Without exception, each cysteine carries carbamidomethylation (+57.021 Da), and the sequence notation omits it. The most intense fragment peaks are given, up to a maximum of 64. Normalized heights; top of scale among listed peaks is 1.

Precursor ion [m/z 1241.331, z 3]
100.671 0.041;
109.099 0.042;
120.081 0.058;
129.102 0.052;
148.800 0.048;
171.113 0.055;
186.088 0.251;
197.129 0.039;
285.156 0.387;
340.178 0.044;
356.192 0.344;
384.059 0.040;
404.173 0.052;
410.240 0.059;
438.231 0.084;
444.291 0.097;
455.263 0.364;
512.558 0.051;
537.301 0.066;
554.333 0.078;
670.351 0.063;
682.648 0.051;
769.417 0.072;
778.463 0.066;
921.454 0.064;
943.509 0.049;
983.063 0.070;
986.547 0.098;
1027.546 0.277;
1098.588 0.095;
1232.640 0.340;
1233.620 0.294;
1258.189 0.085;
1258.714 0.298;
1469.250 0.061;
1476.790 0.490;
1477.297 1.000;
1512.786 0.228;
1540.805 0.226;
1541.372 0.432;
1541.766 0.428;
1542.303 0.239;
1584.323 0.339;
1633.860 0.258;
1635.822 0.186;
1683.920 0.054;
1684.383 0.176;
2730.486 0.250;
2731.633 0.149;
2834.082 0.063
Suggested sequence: ANVAVVSGAPLQGQLVARPSSINYMVAPVTGNDVGIR with an M+1 precursor
Probability: 0.85
PTMs: none
Theoretical neutral mass: 3719.9781 Da
Matched intensity: 51%
Bonds covered: 10 of 36
From protein: Syntenin-1 (SDCBP, O00560)
Organism: Homo sapiens
Observed mass: 3720.971 Da (M+1 peak)
Residues the ladder does not order: A1-N2, G8-A9, P10-V26, P28-D33, V34-R37
Labelled peaks: 186.088 b2, 285.156 b3, 356.192 b4, 410.240 internal APLQ, 438.231 b5-NH3, 444.291 y4, 455.263 b5, 537.301 b6-NH3, 554.333 b6, 769.417 b9, 1027.546 y10, 1098.588 y11, 1476.790 y28²⁺, 1477.297 y28²⁺ iso1, 1540.805 y30²⁺, 1584.323 y31²⁺, 1633.860 y32²⁺

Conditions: Biological source: Homo sapiens. The proteins were cleaved with trypsin. Acquired with HCD fragmentation.